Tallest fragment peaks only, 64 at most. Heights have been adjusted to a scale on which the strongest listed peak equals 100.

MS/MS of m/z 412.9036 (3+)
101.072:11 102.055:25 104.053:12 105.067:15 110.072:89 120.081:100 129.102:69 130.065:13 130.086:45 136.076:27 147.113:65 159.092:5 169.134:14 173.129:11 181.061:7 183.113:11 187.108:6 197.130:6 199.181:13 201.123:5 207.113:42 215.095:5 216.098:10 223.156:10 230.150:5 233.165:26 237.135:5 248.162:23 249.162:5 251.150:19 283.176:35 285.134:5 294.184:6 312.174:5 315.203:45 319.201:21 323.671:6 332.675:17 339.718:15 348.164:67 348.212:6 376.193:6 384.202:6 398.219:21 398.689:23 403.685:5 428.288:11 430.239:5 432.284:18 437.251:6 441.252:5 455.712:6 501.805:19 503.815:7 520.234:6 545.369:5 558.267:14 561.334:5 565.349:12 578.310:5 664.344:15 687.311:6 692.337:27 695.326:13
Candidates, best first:
#1 SFDRSVIIATK | 0.99
Molecular formula: C55H93N15O17
Calculated mass: 1235.6874 Da
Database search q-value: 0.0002
Species: Mus musculus
Observed mass: 1235.689 Da
Order taken from the database: S1-F2, D3-V6
Marked peaks:
* 120.08 = imm F
* 129.10 = y1-H2O
* 147.11 = y1
* 130.09 = y1-NH3
* 207.11 = a2
* 692.34 = b6
* 248.16 = y2
* 319.20 = y3
* 501.81 = y9++
* 432.28 = y4
* 664.34 = a6
* 230.15 = y2-H2O
* 545.37 = y5

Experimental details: Origin (species): Mus musculus. Label-free total protein approach proteomics comparing young (1 month) and aged (22 month) mouse brains. Hippocampus, frontal cortex and cerebellum from five animals per age group were analysed to assess age-related changes in energy metabolism and neurotransmission proteins. Recorded for this sample: strain: C57BL/10J; extract: SDS lysate, MED FASP LysC and trypsin digest. Digestion: trypsin. Instrument used: Q Exactive HF. Fragmentation used: HCD.